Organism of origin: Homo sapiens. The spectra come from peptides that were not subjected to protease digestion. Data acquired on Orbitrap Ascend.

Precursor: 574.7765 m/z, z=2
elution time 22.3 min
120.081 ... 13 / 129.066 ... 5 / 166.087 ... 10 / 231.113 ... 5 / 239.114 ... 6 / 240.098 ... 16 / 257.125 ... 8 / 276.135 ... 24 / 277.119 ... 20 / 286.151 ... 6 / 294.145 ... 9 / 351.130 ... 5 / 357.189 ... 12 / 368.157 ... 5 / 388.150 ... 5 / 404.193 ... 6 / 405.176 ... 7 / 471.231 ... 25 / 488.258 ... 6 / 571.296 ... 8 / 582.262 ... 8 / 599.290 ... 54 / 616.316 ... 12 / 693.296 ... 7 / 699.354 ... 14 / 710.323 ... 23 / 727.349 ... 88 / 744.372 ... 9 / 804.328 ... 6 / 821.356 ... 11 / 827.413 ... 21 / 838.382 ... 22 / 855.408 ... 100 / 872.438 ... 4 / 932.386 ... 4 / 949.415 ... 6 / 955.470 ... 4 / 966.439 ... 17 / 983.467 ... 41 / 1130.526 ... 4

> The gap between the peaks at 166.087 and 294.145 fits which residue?
The residue matching the gap of 128.058 is glutamine (Q), residue mass 128.059.

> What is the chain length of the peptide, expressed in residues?
Number of residues: 9.

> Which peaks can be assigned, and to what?
855.408: b7, 727.349: b6, 599.290: b5, 983.467: b8, 471.231: b4, 276.135: y2-H2O, 710.323: b6-NH3, 838.382: b7-NH3, 827.413: a7, 277.119: y2-NH3, 966.439: b8-NH3, 699.354: a6, 120.081: imm(F), 357.189: b3, 166.087: y1, 294.145: y2, 257.125: internal QQ, 582.262: b5-NH3, 571.296: a5, 405.176: y3-NH3, 286.151: b2, 404.193: y3-H2O, 955.470: a8

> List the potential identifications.
  REANQQQQF (confidence 99%)

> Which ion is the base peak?
m/z 855.408 is labelled b7, which refers to the first 7 residues (REANQQQ), charge 1+.